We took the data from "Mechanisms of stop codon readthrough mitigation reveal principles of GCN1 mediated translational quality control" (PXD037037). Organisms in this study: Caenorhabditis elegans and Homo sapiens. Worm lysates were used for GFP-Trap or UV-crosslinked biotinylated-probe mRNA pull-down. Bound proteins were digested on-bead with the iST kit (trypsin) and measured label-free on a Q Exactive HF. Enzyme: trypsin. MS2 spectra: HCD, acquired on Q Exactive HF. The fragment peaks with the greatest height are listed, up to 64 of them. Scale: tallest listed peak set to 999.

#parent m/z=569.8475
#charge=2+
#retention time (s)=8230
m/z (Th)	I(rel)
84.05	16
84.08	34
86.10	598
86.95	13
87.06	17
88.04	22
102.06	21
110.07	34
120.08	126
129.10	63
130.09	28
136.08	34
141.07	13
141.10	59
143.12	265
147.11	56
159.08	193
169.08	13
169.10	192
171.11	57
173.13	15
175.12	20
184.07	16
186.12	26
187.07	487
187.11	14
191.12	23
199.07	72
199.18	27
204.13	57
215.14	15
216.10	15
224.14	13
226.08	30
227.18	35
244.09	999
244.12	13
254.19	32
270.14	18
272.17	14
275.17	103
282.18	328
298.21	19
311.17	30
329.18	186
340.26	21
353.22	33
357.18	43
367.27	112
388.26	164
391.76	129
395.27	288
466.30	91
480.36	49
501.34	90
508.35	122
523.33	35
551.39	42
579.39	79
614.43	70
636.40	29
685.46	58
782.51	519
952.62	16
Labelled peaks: b_3 244.09 | immonium L/I 86.10 | y_8 782.51 | b_2 187.07 | internal IPA 282.18 | internal IPAI 395.27 | internal GI-CO 143.12 | a_2 159.08 | internal PA 169.10 | a_4 329.18 | y_4 388.26 | y_8++ 391.76 | internal PAIIL 508.35 | y_3 275.17 | y_5 501.34 | internal PAIILA 579.39 | y_6 614.43 | y_1-H2O 129.10 | internal PA-CO 141.10 | y_7 685.46 | internal GI 171.11 | y_2 204.13 | y_1 147.11 | b_4 357.18 | internal II 227.18 | immonium K-NH3 84.08 | b_3-H2O 226.08 | y_1-NH3 130.09 | internal II-CO 199.18 | y_2-H2O 186.12 | a_1 88.04 | internal IIL 340.26 | y_10 952.62 | a_3 216.10 | y_2-NH3 187.11
Putative IDs:
1) DAGIPAIILAGK | 0.99
Mods: none
Formula: C52H91N13O15
Matched intensity: 85%
Cleavages seen: 10 of 11
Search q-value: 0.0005
From protein: Cytoplasmic aconitate hydratase (aco-1, Q23500)
Organism: Caenorhabditis elegans
Observed mass: 1137.680 Da